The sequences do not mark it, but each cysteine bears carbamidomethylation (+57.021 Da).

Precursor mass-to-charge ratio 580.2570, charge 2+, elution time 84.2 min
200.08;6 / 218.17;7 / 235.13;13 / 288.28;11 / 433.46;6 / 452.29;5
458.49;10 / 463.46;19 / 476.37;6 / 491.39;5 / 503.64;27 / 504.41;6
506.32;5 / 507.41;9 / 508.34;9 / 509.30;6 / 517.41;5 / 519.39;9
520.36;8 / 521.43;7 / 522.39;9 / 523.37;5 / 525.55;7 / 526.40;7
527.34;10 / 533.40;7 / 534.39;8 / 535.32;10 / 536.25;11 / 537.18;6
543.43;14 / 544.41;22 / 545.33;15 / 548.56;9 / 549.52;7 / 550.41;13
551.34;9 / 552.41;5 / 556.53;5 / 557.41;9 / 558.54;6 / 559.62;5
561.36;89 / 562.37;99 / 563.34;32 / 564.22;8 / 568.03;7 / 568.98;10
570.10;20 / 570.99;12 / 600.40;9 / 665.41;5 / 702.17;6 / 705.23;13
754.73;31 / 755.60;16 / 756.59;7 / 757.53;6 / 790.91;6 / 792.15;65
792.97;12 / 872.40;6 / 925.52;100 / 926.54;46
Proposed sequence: SM(+15.99)PYDFDIR
P(correct): 0.99
Modifications: oxidation on M2 | Molecular formula: C51H74N12O17S | Matched intensity: 22% | Bond coverage: 4 of 8 | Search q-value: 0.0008 | Species: Homo sapiens | Stretches of unproven order: S1-M2, P3-Y4, F6-D7, I8-R9
Explained peaks:
288.28 y2
550.41 y4
665.41 y5
925.52 y7
463.46 y7 2+
235.13 b2
872.40 b7
533.40 y4-NH3
926.54 y7 isotope

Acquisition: Sample source (organism): Homo sapiens. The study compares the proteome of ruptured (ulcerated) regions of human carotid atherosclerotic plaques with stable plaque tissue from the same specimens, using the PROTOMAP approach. 100 µg protein extract separated on 10% SDS-PAGE; each lane cut into 22 bands, in-gel trypsin digestion; label-free LC-MS/MS on LTQ or LTQ Orbitrap Velos. The proteins were cleaved with trypsin. Fragmentation | CID. The fragment scans are low resolution (about ±0.5 m/z).